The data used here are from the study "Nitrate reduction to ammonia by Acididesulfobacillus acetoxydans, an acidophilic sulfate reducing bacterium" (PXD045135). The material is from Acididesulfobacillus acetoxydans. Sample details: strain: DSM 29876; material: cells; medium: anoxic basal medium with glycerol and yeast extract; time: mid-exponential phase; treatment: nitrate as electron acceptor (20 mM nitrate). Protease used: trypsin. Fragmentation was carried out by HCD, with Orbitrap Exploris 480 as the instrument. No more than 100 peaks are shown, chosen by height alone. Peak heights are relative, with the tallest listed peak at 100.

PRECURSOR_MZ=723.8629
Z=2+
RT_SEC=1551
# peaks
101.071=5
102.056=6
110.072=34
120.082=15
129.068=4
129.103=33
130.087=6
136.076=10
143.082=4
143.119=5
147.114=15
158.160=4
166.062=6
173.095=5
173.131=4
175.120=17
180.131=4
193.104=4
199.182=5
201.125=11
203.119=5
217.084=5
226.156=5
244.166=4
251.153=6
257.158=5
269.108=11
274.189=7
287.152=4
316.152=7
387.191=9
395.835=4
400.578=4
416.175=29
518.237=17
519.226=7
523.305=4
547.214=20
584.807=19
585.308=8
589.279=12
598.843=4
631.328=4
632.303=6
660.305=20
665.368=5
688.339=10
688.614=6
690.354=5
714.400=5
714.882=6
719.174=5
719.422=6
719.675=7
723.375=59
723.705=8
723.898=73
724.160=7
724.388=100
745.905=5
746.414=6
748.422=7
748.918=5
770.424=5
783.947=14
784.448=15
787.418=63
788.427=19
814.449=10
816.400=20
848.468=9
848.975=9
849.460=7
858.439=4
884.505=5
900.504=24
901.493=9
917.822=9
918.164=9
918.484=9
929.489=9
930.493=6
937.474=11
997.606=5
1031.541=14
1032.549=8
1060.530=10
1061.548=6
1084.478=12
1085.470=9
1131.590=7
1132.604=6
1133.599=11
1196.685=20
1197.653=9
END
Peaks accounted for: y7 (816.400); b5 (518.237); y1 (175.120); y5 (589.279); y6 (688.339); y9 (1060.530); b9 (929.489); b4 (387.191); y10 (1131.590); b3 (316.152); b9 M+1 (930.493); Q immonium (101.071); b2 (217.084); b8 (858.439)
Proposed peptide: TDVAMIQVAPMDR, probable
Modified residues: none
Molecular formula: C60H103N17O20S2
Calculated mass: 1445.7007 Da
Bonds covered: 9 of 12
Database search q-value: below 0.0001
Observed mass: 1445.711 Da
Order not fixed by the main ion series: T1-D2, P10-D12